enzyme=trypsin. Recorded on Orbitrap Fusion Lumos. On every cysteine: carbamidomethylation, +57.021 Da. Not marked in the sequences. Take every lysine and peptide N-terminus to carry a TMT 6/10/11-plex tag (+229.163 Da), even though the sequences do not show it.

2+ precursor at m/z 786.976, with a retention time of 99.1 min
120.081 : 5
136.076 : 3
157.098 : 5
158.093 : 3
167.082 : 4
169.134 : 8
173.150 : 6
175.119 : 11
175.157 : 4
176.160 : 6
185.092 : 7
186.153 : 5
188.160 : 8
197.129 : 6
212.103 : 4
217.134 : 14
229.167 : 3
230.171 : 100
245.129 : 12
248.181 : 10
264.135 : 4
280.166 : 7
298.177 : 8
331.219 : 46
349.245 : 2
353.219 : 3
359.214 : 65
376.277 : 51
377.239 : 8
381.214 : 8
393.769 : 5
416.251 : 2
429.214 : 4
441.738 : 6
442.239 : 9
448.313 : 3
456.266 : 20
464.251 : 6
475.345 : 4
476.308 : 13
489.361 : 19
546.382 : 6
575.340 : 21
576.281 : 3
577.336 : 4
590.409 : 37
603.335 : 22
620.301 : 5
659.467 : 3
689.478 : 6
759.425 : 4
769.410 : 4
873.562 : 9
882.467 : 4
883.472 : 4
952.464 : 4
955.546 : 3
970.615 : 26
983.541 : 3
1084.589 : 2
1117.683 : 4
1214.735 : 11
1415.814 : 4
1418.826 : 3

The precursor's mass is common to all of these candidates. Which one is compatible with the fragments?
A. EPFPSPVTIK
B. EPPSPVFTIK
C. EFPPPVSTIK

(A)

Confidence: near certain
Explained peaks:
- tag ion, 230.171
- b1+, 359.214
- y1+, 376.277
- a1+, 331.219
- y3+, 590.409
- y7+, 970.615
- b3+, 603.335
- a3+, 575.340
- b2+, 456.266
- y2+, 489.361
- int(PF-CO), 217.134
- int(PF), 245.129
- y9+, 1214.735
- y6+, 873.562
- int(PSPV), 381.214
- int(PV-CO), 169.134
- int(PVT), 298.177
- int(PVT-H2O), 280.166
- int(PS), 185.092
- int(PV), 197.129
- y4+, 689.478
- imm. F, 120.081
- y5++, 393.769
- int(PS-CO), 157.098
- int(PS-H2O), 167.082
- y8+, 1117.683
- int(PFPS), 429.214
- b5-H2O+, 769.410
- b7+, 983.541
- a7+, 955.546
- b8+, 1084.589